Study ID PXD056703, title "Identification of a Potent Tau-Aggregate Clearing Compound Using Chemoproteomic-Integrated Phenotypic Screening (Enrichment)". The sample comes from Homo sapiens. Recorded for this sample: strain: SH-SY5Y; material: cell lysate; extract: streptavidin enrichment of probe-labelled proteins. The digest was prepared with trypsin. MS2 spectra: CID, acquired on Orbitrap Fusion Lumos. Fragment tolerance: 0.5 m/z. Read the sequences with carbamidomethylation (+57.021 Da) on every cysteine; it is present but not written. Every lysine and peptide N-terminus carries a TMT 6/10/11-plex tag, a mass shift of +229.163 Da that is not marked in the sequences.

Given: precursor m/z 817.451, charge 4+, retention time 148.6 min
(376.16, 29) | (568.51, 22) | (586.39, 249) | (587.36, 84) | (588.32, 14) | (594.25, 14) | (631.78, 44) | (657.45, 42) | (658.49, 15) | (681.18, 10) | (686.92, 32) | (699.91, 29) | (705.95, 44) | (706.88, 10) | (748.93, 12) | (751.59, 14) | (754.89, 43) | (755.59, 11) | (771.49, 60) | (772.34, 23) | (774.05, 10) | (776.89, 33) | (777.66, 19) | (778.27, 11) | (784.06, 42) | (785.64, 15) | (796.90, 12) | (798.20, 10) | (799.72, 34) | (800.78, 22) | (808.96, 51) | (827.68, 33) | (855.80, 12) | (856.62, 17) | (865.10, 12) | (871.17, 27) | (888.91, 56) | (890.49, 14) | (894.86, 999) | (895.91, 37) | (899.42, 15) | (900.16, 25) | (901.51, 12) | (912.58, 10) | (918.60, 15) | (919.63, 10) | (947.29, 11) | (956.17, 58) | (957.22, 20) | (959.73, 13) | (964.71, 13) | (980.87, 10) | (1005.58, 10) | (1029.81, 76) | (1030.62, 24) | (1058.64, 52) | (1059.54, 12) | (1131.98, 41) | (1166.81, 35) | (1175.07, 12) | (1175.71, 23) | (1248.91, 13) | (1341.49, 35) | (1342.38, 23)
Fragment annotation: 376.16 (y1), 586.39 (y3), 587.36 (y3 iso1), 776.89 (b11^2), 827.68 (b12^2), 956.17 (b15^2)
Assignment: SKPFAFGNSSATGSLFGFSFNAPLK (high)
Modifications: only the fixed ones
Molecular formula: C145[13C]12H235N32[15N]3O40
Share of listed intensity explained: 17%
Bond coverage: 5 of 24
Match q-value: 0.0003
Neutral mass: 3265.775 Da